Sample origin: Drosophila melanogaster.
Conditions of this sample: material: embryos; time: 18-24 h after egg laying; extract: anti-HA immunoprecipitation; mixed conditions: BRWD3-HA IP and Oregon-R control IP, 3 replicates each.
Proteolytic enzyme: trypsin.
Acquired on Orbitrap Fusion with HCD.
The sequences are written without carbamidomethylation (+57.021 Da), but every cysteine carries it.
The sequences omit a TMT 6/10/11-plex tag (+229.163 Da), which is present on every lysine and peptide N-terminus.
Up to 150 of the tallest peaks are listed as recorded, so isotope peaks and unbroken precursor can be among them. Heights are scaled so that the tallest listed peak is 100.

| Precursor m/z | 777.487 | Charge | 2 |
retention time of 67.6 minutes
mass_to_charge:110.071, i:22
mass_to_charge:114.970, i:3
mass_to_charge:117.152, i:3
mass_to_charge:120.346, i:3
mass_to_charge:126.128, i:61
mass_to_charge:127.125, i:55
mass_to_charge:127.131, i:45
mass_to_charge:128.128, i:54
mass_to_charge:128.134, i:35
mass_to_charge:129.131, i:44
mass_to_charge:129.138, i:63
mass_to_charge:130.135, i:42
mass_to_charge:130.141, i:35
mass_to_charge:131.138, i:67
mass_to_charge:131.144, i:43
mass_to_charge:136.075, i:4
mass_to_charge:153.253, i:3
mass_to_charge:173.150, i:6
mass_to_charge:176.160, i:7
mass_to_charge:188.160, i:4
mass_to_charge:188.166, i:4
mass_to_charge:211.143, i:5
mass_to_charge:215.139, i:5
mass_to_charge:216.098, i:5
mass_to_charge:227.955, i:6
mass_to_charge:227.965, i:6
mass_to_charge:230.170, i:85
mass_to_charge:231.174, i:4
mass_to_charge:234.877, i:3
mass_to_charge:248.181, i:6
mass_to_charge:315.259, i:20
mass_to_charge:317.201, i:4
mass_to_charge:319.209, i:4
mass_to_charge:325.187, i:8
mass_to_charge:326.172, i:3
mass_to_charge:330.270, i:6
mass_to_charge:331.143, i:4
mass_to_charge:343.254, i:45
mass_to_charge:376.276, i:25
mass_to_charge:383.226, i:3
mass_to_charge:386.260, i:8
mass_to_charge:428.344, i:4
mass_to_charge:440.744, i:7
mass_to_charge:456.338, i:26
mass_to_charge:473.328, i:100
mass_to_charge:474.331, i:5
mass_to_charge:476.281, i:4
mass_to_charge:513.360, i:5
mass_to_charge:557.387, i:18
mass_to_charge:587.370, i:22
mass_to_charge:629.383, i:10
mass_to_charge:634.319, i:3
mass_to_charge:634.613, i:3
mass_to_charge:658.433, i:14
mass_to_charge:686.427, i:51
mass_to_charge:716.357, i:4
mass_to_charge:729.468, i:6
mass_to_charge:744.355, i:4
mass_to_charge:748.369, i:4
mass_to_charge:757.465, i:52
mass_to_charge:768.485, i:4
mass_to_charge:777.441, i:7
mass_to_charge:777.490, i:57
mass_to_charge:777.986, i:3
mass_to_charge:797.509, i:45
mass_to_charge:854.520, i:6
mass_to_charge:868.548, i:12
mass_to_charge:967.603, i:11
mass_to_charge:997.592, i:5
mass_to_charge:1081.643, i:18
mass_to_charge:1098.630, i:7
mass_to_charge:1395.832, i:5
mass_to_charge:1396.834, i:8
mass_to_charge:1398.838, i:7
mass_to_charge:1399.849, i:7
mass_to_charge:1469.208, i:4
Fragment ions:
376.276: y1+
473.328: y2+
587.370: y3+
797.509: y5+
868.548: y6+
997.592: y7+
1098.630: y8+
343.254: b1+
456.338: b2+
557.387: b3+
686.427: b4+
757.465: b5+
854.520: b6+
967.603: b7+
1081.643: b8+
315.259: a1+
428.344: a2+
658.433: a4+
729.468: a5+
768.485: precursor-H2O++
777.490: precursor++
211.143: int(PL)
215.139: int(LT)
325.187: int(PLN)
230.170: tag ion
126.128: tag reporter
127.125: tag reporter
127.131: tag reporter
128.128: tag reporter
128.134: tag reporter
129.131: tag reporter
129.138: tag reporter
130.135: tag reporter
130.141: tag reporter
131.138: tag reporter
131.144: tag reporter
231.174: tag ion M+1
474.331: y2+ M+1
777.986: precursor++ M+1
Candidate: LLTEAPLNPK (confident, 99%)
Elemental formula: C66[13C]8H126N14[15N]2O19; Calculated monoisotopic mass: 1552.9594 Da; Bond coverage: 9 of 9; Neutral mass: 1552.959 Da